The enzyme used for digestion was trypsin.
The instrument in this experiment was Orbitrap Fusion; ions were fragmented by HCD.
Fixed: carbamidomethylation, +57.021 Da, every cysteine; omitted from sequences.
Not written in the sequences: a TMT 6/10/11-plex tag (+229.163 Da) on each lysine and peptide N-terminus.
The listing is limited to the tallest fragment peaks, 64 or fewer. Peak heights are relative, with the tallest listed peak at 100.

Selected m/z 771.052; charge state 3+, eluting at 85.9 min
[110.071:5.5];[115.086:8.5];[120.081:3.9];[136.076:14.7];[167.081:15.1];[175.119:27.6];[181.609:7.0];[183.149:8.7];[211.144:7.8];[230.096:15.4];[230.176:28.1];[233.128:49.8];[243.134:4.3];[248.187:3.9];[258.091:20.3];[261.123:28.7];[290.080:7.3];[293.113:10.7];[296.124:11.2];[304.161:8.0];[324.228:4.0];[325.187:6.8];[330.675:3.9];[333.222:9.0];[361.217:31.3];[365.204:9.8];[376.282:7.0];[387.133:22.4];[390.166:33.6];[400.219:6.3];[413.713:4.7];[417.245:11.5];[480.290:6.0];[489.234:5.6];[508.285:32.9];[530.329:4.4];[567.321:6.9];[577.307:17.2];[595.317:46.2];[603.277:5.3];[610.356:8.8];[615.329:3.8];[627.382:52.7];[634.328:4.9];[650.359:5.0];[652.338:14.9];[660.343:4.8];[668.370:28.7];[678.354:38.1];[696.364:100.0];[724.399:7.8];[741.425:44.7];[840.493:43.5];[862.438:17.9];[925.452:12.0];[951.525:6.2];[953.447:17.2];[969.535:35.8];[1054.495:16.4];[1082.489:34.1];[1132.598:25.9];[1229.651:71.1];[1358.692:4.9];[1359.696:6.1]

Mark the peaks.
175.119: y1 +R, 304.161: y2 +E, 417.245: y3 +L, 530.329: y4 +I, 627.382: y5 +P, 741.425: y6 +N, 840.493: y7 +V, 969.535: y8 +E, 1132.598: y9 +Y, 1229.651: y10 +P, 615.329: y10^2+, 1358.692: y11 +E, 696.364: b4, 953.447: b6 +PC, 1082.489: b7 +E, 400.219: y3-NH3, 610.356: y5-NH3, 724.399: y6-NH3, 951.525: y8-H2O, 678.354: b4-H2O, 567.321: a3, 925.452: a6, 1054.495: a7, 183.149: int(PI-CO), 211.144: int(PI), 230.096: int(PC-CO), 233.128: int(PY-CO), 243.134: int(LE), 258.091: int(PC), 261.123: int(PY), 290.080: int(CE), 293.113: int(YE), 324.228: int(PIL), 325.187: int(NPI), 387.133: int(PCE), 390.166: int(EPY), 489.234: int(PYEV), 603.277: int(PYEVN), 120.081: imm(F), 136.076: imm(Y), 1359.696: y11 iso1

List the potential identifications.
MFSTPCEPYEVNPILER
Posterior probability: 99%
Could also be: none

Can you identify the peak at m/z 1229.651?
At m/z 1229.651: y10, corresponding to the last 10 residues (PYEVNPILER), charge 1+.